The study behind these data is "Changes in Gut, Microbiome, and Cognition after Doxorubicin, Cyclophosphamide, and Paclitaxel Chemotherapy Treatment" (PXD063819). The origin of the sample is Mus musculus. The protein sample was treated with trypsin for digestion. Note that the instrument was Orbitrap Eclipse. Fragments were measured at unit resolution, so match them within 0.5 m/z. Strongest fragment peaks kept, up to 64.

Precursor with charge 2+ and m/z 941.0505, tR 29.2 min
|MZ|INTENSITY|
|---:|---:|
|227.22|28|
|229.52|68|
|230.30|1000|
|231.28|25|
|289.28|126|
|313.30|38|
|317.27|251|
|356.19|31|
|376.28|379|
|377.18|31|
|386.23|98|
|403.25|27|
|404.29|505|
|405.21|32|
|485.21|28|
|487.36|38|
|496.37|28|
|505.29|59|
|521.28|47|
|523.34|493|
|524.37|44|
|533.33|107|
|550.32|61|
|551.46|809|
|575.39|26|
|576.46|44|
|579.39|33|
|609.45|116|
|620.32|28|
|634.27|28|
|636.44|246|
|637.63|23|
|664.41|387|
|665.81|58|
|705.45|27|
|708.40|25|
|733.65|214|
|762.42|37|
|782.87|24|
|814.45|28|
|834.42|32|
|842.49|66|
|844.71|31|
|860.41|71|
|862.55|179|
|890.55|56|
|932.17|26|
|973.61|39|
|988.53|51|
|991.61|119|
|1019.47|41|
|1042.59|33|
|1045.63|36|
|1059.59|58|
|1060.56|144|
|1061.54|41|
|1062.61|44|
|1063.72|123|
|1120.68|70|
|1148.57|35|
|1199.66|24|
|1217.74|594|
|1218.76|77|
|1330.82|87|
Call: (tmt)-SSFLPEEEK(tmt)K(tmt) (99%)
Share of listed intensity explained: 66%; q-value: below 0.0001; Precursor neutral mass: 1880.086 Da; Order taken from the database: none
Explained peaks: y2 at 733.65, y3 at 862.55, y4 at 991.61, y5 at 1120.68, y6 at 1217.74, y6^2 at 609.45, y7 at 1330.82, b1 at 317.27, b2 at 404.29, b3 at 551.46, b4 at 664.41, b6 at 890.55, b7 at 1019.47, b8 at 1148.57, y4-H2O at 973.61, y6-H2O at 1199.66, b2-H2O at 386.23, b3-H2O at 533.33, a1 at 289.28, a3 at 523.34, a4 at 636.44, y1 or a2 at 376.28, parent-H2O^2 at 932.17, b2 iso1 at 405.21, y6 iso1 at 1218.76